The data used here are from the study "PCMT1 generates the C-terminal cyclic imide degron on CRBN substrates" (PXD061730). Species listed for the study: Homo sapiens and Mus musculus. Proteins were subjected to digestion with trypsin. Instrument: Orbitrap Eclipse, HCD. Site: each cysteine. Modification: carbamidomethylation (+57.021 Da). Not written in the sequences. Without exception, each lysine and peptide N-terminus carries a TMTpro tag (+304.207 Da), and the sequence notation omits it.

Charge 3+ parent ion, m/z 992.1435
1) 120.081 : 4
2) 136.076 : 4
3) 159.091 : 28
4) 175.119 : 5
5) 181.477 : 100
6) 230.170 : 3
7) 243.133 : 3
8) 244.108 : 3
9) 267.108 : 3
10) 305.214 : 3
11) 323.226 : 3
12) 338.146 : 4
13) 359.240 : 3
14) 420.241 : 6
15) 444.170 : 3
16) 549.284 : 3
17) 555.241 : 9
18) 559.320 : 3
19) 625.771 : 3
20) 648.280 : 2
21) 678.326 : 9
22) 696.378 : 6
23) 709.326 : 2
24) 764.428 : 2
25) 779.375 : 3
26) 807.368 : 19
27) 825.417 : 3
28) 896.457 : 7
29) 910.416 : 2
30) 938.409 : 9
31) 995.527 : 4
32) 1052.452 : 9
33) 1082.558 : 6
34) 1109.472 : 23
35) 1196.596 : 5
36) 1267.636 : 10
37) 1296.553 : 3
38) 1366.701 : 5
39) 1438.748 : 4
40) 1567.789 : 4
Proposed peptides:
#1 DEEEMNGWLEAVANSVAEHAEIAR, 99%
Elemental formula: C120[13C]7H197N33[15N]2O45S; Theoretical neutral mass: 2973.4099 Da; Precursor mass error: -0.4 ppm; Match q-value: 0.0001; From protein: Spectrin beta chain (Sptbn4, Q8VIE5); Organism: Mus musculus; Observed mass: 2973.409 Da; Residues whose order the peaks leave open: W8-A11, A20-E21, I22-A23
Marked peaks: 159.091 is imm(W) | 1109.472 is b7 | 807.368 is b4 | 1267.636 is y12 | 938.409 is b5 | 1052.452 is b6 | 678.326 is b3 | 896.457 is y8 | 696.378 is y6 | 1082.558 is y10 | 420.241 is b1 | 175.119 is y1 | 1366.701 is y13 | 1196.596 is y11 | 995.527 is y9 | 338.146 is int AEH | 559.320 is y5 | 549.284 is b2 | 244.108 is int GW | 305.214 is cleaved tag | 825.417 is y7 | 359.240 is y3 | 267.108 is int EH | 779.375 is a4 | 243.133 is int LE | 910.416 is a5